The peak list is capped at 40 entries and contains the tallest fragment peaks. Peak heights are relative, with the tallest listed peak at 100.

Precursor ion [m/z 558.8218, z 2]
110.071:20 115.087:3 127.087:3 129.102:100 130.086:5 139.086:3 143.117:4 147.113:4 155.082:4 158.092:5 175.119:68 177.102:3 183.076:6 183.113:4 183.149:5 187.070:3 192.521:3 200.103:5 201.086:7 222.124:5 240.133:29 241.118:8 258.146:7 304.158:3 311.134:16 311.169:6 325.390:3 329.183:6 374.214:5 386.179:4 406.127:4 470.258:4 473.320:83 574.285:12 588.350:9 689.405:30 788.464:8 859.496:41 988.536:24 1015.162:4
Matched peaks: y1+ at 175.119, y4+ at 473.320, y5+ at 588.350, y6+ at 689.405, y7+ at 788.464, y8+ at 859.496, y9+ at 988.536, b2+ at 258.146, b3+ at 329.183, y1-NH3+ at 158.092, b2-H2O+ at 240.133, b2-NH3+ at 241.118, b3-H2O+ at 311.169, internal EA-H2O at 183.076, internal EA at 201.086
Interpretation: KEAVTDGLKR [99%]
Elemental formula: C47H85N15O16 | Calculated monoisotopic mass: 1115.6299 Da | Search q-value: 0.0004 | Taxon: Homo sapiens | Neutral mass: 1115.629 Da

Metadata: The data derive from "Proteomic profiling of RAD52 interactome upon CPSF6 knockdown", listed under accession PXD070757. Sample from Homo sapiens. Sample conditions: strain: HEK293T; material: cells; treatment: RAD52-FLAG bait; extract: anti-FLAG immunoprecipitation. Digested with trypsin. The peptide ions were fragmented by HCD; the mass spectrometer was Q Exactive.